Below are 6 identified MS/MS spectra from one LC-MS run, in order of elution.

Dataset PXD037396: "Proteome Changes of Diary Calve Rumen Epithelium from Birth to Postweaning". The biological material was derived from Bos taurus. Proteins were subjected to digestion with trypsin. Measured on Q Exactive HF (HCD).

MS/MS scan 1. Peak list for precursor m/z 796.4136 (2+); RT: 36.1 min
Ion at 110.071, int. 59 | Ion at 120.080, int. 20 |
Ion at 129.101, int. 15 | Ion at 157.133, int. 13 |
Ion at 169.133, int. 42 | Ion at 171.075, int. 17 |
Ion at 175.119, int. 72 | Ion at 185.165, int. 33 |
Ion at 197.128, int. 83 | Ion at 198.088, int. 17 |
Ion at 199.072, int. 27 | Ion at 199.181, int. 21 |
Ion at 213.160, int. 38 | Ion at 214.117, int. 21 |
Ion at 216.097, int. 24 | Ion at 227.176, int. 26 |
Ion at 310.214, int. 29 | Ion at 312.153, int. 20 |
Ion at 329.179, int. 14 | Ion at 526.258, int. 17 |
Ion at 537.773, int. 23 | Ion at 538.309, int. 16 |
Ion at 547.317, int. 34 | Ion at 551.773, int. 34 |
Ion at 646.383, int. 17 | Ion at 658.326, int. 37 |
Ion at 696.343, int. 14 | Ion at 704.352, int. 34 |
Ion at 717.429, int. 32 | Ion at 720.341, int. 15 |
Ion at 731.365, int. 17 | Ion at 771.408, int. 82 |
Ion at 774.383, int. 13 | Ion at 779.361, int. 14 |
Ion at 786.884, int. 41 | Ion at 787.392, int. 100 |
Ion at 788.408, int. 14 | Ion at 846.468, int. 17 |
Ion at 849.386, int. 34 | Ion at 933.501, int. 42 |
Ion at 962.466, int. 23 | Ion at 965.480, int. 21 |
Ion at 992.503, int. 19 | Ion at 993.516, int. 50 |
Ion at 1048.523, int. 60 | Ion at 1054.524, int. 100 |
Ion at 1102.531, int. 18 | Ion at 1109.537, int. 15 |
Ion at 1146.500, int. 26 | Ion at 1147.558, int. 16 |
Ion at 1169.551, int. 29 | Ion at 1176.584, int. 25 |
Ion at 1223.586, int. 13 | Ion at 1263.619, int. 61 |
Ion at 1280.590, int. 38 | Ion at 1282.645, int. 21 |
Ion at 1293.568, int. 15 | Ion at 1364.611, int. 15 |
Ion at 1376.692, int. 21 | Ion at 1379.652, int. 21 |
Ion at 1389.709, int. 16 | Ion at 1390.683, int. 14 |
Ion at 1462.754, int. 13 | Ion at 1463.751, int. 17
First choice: VLVGNFIEGHTSYR
Estimated confidence: 0.99
Competing matches: -
Fragment ions:
mz,ion
175.119,y1
526.258,y4
720.341,y6
849.386,y7
962.466,y8
1109.537,y9
1223.586,y10
1280.590,y11
1379.652,y12
213.160,b2
185.165,a2
110.071,imm H
120.080,imm F

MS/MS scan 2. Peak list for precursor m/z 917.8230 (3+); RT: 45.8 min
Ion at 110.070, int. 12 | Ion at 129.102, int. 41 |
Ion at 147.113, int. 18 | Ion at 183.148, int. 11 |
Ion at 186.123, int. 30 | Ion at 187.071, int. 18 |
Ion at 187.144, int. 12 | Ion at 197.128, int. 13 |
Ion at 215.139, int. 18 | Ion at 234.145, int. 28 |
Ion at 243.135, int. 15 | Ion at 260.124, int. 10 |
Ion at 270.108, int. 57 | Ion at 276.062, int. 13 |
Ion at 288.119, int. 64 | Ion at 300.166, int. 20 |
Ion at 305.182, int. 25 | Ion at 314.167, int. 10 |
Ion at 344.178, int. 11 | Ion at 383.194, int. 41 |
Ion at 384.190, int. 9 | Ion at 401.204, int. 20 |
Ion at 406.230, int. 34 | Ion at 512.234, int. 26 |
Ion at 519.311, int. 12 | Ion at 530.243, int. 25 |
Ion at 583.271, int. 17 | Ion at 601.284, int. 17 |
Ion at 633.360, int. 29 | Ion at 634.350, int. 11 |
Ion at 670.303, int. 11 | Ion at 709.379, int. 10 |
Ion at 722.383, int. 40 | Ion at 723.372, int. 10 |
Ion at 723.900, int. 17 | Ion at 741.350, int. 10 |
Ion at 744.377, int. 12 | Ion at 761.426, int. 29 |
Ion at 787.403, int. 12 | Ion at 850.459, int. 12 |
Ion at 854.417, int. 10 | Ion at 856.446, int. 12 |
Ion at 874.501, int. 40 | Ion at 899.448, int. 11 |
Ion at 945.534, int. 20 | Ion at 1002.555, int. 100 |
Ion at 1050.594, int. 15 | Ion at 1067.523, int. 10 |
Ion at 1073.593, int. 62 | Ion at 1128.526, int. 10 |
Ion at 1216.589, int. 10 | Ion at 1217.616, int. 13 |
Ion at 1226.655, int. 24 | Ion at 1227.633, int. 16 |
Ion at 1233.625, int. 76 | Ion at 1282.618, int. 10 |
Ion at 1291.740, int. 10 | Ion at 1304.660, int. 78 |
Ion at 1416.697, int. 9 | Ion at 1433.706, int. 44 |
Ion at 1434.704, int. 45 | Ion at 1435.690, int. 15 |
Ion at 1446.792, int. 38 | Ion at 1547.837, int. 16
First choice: GKNPEELIWHTPEGISIKPLYSSR
Estimated confidence: 0.90
Competing matches: -
Fragment ions:
mz,ion
722.383,y6
1050.594,y9
1446.792,y13
723.900,y13^2
1547.837,y14
1226.655,y21^2
186.123,b2
300.166,b3
110.070,imm H
Another precursor seems to contribute: DATLEAC(+57.02)AGALQNLTASK, charge 2, m/z 917.45; its peaks: y1 147.113, b2 187.071, y2 234.145, b3 288.119, y3 305.182, b4 401.204, y4 406.230, y5 519.311, b5 530.243, b6 601.284, y6 633.360, y8 874.501, y9 945.534, y10 1002.555, y11 1073.593, y12 1233.625, y13 1304.660, y14 1433.706

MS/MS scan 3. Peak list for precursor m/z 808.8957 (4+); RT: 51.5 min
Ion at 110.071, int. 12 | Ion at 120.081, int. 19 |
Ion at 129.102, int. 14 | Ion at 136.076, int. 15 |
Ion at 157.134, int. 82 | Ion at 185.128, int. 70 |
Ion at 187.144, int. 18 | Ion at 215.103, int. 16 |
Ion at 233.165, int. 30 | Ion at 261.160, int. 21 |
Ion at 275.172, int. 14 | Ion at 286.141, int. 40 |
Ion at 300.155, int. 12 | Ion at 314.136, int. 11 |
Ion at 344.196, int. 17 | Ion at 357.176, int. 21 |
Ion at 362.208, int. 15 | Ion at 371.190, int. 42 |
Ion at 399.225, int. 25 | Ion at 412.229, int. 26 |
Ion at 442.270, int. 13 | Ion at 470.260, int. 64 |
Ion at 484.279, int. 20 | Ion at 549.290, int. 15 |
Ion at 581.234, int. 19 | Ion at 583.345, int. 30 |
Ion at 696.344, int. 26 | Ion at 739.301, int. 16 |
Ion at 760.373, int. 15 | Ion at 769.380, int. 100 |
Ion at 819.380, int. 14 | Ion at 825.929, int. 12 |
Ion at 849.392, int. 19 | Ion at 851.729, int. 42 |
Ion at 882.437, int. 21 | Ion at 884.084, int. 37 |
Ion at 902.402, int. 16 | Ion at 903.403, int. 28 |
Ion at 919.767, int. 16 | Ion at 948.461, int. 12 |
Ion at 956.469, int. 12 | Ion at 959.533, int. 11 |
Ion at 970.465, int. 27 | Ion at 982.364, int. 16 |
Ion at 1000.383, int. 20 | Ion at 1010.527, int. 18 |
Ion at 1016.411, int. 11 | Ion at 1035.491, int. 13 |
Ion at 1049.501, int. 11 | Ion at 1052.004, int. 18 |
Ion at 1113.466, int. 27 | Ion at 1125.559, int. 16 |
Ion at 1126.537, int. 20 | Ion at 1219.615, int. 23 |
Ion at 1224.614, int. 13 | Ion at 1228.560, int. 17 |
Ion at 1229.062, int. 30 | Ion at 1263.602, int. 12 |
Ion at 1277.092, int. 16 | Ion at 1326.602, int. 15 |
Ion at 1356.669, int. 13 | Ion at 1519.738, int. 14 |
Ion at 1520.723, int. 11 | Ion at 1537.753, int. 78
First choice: AIVDALPPPC(+57.02)ESAC(+57.02)TIPTDVDKWFHHQK
Estimated confidence: 0.99
Competing matches: -
Fragment ions:
mz,ion
275.172,y2
412.229,y3
549.290,y4
882.437,y6
1010.527,y7
1125.559,y8
1224.614,y9
1537.753,y12
769.380,y12^2
825.929,y13^2
956.469,y15^2
1035.491,y17^2
1228.560,y20^2
819.380,y20^3
1277.092,y21^2
851.729,y21^3
884.084,y22^3
185.128,b2
399.225,b4
470.260,b5
583.345,b6
129.102,y1-18
1519.738,y12-18
1520.723,y12-17
760.373,y12-18^2
157.134,a2
215.103,int. VD
286.141,int. VDA
300.155,int. DAL
314.136,int. PTD
110.071,imm H
120.081,imm F
1229.062,y20^2+i
Another precursor seems to contribute: IFTLPGNC(+57.02)LIYPAHDYHGLTVSTVEEER, charge 4, m/z 808.65; its peaks: b2 261.160, b3 362.208, y7 849.392, y8 948.461, y11 1219.615, y12 1356.669

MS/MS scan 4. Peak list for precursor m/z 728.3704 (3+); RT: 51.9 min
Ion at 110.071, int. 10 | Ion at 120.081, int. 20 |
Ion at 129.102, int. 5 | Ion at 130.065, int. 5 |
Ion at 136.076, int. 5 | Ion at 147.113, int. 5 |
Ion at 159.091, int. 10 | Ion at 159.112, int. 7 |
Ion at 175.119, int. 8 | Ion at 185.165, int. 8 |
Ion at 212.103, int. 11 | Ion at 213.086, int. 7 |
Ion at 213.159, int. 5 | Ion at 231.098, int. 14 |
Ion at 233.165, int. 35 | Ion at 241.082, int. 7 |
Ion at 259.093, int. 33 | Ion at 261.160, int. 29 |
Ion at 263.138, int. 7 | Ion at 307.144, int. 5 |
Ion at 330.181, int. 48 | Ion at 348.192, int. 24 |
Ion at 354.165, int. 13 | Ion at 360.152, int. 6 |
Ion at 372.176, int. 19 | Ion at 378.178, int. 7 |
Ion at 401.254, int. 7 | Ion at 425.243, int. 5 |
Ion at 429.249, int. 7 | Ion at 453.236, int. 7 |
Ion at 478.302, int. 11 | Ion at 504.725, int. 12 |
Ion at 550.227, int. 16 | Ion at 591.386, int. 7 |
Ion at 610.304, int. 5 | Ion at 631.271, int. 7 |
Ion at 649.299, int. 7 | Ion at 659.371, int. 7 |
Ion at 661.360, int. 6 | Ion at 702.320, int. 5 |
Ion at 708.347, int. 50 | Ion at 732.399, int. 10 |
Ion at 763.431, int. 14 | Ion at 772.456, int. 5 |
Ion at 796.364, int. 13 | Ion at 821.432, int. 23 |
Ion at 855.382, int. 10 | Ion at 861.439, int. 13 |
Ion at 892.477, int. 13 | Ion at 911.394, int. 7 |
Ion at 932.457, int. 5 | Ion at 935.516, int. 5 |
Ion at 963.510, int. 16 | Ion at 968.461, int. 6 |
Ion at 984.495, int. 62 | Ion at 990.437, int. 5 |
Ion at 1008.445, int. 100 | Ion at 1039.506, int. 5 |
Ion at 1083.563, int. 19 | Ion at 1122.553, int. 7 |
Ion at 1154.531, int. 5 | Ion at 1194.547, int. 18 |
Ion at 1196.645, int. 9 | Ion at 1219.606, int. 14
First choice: DEVRPEEIADQELAEALQK
Estimated confidence: 0.90
Competing matches: -
Fragment ions:
mz,ion
147.113,y1
659.371,y6
772.456,y7
855.382,b7
968.461,b8
1039.506,b9
1154.531,b10
129.102,y1-18
Another precursor seems to contribute: LFSVPDFVGDAC(+57.02)K, charge 2, m/z 727.86; its peaks: b2 261.160, y2 307.144, b3 348.192, y3 378.178, y5 550.227, y6 649.299, y7 796.364, y8 911.394, y9 1008.445, y11 1194.547

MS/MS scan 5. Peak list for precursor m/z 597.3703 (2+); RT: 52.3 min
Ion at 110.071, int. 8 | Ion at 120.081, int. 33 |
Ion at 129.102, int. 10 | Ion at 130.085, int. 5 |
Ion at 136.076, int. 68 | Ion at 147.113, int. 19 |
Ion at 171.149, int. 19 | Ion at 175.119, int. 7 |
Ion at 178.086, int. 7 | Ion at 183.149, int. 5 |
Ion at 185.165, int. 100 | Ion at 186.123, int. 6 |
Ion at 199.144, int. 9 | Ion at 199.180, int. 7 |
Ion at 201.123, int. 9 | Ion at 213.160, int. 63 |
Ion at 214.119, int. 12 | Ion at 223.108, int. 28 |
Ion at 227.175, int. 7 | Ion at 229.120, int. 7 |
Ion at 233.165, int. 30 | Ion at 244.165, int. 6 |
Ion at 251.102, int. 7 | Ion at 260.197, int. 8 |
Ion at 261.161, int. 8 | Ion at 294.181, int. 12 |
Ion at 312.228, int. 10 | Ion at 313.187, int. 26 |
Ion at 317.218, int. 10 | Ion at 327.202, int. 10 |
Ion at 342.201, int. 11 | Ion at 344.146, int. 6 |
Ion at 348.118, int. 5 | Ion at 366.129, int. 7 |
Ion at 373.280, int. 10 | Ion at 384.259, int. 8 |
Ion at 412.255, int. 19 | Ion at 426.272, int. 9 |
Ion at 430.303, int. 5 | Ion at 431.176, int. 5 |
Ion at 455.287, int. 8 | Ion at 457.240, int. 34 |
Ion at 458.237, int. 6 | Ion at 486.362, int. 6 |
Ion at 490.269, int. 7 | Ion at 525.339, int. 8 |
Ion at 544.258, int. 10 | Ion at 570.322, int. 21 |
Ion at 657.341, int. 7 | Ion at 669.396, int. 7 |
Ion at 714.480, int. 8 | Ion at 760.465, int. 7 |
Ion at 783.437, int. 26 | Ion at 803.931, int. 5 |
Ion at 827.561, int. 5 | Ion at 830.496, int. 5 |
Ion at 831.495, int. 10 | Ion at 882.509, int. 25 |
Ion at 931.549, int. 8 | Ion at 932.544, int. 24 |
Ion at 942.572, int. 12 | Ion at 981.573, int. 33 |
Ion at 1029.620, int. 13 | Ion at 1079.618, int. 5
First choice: LVVVNVIYFK
Estimated confidence: 0.99
Competing matches: -
Fragment ions:
mz,ion
147.113,y1
294.181,y2
457.240,y3
570.322,y4
669.396,y5
783.437,y6
882.509,y7
981.573,y8
213.160,b2
312.228,b3
525.339,b5
129.102,y1-18
130.085,y1-17
1029.620,b9-18
185.165,a2
171.149,int. VV-28
186.123,int. VN-28
199.144,int. VV
214.119,int. VN
313.187,int. VVN
327.202,int. NVI
412.255,int. VVVN
426.272,int. VNVI
490.269,int. NVIY
120.081,imm F
136.076,imm Y
Another precursor seems to contribute: LFTAESLIGLK, charge 2, m/z 596.35; its peaks: y2 260.197, b2 261.161, y3 317.218, y4 430.303, y8 830.496, y9 931.549

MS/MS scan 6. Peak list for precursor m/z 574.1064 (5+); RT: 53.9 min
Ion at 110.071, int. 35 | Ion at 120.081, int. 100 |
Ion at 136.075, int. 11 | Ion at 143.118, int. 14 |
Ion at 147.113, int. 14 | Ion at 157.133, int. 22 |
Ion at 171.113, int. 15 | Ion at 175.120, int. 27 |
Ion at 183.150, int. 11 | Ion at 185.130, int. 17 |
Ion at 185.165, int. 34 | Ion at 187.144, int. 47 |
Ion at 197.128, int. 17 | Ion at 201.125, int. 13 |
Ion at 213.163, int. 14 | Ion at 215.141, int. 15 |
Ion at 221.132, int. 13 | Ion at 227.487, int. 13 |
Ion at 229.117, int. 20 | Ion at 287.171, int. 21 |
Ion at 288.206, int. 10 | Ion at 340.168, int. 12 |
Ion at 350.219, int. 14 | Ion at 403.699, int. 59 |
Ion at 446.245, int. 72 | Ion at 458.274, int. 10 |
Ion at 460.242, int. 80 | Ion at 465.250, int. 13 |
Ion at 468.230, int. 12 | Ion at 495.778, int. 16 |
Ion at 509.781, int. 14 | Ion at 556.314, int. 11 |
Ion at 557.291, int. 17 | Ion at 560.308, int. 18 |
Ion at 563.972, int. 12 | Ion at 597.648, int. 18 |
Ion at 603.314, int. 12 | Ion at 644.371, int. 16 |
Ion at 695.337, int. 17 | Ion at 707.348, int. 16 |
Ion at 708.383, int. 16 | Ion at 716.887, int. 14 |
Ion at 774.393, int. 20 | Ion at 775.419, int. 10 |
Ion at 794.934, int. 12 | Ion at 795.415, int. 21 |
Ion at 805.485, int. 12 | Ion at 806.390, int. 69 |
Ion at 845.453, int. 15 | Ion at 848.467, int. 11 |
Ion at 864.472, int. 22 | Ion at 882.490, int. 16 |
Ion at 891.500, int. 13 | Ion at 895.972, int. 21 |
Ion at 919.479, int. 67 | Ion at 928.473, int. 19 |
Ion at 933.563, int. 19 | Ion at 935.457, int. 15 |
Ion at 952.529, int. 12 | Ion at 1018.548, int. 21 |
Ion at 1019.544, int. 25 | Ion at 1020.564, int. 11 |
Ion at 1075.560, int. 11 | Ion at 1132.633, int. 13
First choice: LALDFFQQITTGVHYIHSEQLIHR
Estimated confidence: 0.90
Competing matches: -
Fragment ions:
mz,ion
175.120,y1
882.490,y7
1019.544,y8
1132.633,y9
716.887,y11^2
794.934,y13^2
845.453,y14^2
563.972,y14^3
895.972,y15^2
597.648,y15^3
952.529,y16^2
185.130,b2
560.308,b5
864.472,y7-18
708.383,y11-17^2
157.133,a2
110.071,imm H
120.081,imm F
136.075,imm Y